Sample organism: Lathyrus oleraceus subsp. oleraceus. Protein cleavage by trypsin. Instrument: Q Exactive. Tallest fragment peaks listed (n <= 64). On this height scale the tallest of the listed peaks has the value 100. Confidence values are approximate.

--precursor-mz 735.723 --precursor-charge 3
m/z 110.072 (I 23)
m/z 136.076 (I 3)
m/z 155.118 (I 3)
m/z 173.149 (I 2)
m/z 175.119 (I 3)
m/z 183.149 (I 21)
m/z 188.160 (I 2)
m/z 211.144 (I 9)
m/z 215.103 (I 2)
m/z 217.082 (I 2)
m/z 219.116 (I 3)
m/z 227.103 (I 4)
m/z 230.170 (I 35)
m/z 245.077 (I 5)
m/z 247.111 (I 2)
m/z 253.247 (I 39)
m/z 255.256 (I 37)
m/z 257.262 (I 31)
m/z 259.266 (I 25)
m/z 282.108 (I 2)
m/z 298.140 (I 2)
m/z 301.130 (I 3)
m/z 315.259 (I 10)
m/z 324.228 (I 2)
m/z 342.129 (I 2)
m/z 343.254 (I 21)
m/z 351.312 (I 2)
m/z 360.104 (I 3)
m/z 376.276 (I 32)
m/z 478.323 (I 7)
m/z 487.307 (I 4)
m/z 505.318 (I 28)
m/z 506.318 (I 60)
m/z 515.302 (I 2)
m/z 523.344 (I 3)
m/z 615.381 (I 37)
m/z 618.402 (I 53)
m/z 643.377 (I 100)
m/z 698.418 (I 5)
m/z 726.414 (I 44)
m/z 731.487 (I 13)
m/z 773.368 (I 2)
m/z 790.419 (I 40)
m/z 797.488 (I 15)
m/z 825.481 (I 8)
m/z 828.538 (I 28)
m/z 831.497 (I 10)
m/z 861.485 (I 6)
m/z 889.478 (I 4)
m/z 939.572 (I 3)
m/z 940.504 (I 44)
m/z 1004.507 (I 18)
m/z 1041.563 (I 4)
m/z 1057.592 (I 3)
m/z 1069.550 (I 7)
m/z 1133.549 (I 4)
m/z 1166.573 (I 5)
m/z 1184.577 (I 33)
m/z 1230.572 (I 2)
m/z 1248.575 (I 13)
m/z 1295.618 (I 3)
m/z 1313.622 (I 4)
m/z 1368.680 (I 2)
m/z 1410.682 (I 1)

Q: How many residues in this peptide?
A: Residue count: 14.

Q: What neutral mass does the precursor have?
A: First m/z − 1.00728, then × 3: 2204.147 Da.

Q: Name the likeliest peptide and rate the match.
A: [TMT6plex]-IYHM[Oxidation]VDEDEPILEK[TMT6plex], 99%

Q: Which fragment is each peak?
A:
  110.072 imm H
  136.076 imm Y
  183.149 int. PI-CO
  211.144 int. PI
  215.103 int. VD
  217.082 int. DE-CO
  219.116 int. M[Oxidation]V-CO
  227.103 int. EP
  230.170 tag ion
  245.077 int. DE
  247.111 int. M[Oxidation]V
  301.130 int. YH
  315.259 a1
  324.228 int. PIL
  342.129 int. DEP
  343.254 b1
  360.104 int. DED
  376.276 y1
  478.323 a2
  487.307 y2-H2O
  505.318 y2
  506.318 b2
  615.381 a3
  618.402 y3
  643.377 b3
  726.414 b4-CH4SO
  731.487 y4
  790.419 b4
  825.481 b5-CH4SO
  828.538 y5
  861.485 a5
  889.478 b5
  939.572 y6-H2O
  940.504 b6-CH4SO
  1004.507 b6
  1069.550 b7-CH4SO
  1133.549 b7
  1184.577 b8-CH4SO
  1230.572 b8-H2O
  1248.575 b8
  1313.622 b9-CH4SO
  1410.682 b10-CH4SO

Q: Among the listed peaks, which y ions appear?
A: y1, y2, y3, y4 and y5.